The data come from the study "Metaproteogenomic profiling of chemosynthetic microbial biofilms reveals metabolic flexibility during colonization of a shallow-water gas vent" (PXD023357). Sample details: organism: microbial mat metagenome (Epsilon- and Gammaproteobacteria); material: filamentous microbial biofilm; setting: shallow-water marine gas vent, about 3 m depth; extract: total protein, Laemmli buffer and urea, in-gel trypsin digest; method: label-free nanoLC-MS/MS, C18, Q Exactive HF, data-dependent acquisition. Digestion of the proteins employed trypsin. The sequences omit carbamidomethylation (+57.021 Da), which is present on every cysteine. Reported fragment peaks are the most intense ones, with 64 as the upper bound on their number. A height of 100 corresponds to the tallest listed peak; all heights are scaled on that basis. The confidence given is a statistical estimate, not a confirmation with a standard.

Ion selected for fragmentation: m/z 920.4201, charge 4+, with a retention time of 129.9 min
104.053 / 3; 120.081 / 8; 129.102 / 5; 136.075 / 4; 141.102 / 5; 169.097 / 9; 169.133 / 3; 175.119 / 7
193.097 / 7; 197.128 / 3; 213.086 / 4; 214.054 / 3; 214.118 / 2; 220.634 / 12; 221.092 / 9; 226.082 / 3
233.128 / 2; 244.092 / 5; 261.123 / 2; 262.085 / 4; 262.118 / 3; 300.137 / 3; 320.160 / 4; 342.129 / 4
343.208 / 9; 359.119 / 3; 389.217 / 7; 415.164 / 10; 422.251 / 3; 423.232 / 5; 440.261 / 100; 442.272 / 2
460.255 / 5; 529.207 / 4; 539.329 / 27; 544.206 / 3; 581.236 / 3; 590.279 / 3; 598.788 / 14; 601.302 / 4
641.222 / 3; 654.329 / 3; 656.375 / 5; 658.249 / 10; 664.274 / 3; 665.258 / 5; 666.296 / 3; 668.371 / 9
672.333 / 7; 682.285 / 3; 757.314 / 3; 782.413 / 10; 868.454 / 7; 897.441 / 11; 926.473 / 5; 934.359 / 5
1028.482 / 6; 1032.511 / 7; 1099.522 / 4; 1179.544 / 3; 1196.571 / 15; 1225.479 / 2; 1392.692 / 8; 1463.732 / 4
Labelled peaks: 175.119 y1, 343.208 y3, 440.261 y4, 220.634 y4 2+, 539.329 y5, 668.371 y6, 782.413 y7, 897.441 y8, 1028.482 y9, 1099.522 y10, 1196.571 y11, 598.788 y11 2+, 1392.692 y13, 1463.732 y14, 926.473 y17 2+, 1032.511 y19 2+, 221.092 b2, 320.160 b3, 422.251 y4-H2O, 423.232 y4-NH3, 1179.544 y11-NH3, 590.279 y11-NH3 2+, 193.097 a2, 141.102 internal AP-CO, 169.097 internal AP, 169.133 internal PV-CO, 197.128 internal PV, 213.086 internal PD, 226.082 internal NE-H2O, 233.128 internal PY-CO, 244.092 internal NE, 261.123 internal PY, 300.137 internal PAM, 342.129 internal PED, 359.119 internal DNE, 389.217 internal PYK, 415.164 internal PAMD, 460.255 internal PYKA, 529.207 internal PAMDN, 544.206 internal PEDMA, 656.375 internal PYKAPV, 658.249 internal PAMDNE, 672.333 internal PDPYKA, 104.053 imm. M, 120.081 imm. F, 136.075 imm. Y
Top hit: GYVEMTPEDMAFS(fo)EPDPYKAPVPAMDNEVPPAR
Confidence in the match: 0.50
Alternative assignments: GYVEMT(fo)PEDMAFSEPDPYKAPVPAMDNEVPPAR (0.30)